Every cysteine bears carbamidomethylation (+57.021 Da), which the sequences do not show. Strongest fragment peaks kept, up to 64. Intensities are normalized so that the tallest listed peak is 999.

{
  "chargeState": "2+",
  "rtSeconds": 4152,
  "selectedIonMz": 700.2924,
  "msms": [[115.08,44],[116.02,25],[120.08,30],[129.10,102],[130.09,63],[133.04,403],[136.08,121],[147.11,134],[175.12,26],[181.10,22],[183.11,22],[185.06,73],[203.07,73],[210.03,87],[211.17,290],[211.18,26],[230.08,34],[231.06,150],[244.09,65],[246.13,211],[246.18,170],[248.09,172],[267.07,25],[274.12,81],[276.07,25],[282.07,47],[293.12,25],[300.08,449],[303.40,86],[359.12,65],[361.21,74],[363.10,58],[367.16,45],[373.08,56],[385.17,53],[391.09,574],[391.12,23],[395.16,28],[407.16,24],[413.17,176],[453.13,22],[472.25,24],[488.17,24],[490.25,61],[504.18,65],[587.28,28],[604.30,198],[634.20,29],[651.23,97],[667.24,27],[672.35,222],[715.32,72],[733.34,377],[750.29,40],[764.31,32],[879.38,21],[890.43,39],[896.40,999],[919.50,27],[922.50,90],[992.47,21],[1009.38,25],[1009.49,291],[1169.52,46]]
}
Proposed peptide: DDCLYENEDVK (99%)
Mods: only the fixed ones
Molecular formula: C57H86N14O25S
Calculated mass: 1398.5609 Da
Precursor mass error: +6.7 ppm
Share of listed intensity explained: 66%
Backbone bonds with an ion: 9 of 10
Protein's organism: Drosophila melanogaster
Residues whose order the peaks leave open: none
Ion assignments: 129.10 [y1-18], 130.09 [y1-17], 133.04 [imm. C(cam)], 136.08 [imm. Y], 147.11 [y1], 203.07 [a2], 231.06 [b2], 244.09 [internal EN], 246.13 [internal CL-28], 246.18 [y2], 274.12 [internal CL], 276.07 [internal DC], 293.12 [internal YE], 359.12 [internal NED], 361.21 [y3], 363.10 [a3], 373.08 [b3-18], 391.09 [b3], 407.16 [internal YEN], 472.25 [y4-18], 488.17 [internal ENED], 490.25 [y4], 504.18 [b4], 587.28 [y5-17], 604.30 [y5], 667.24 [b5], 715.32 [y6-18], 733.34 [y6], 879.38 [y7-17], 896.40 [y7], 992.47 [y8-17], 1009.49 [y8], 1169.52 [y9]

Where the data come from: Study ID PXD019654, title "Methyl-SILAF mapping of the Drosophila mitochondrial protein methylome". The sample originates from Drosophila melanogaster. The protein sample was treated with trypsin for digestion. Fragmented by HCD.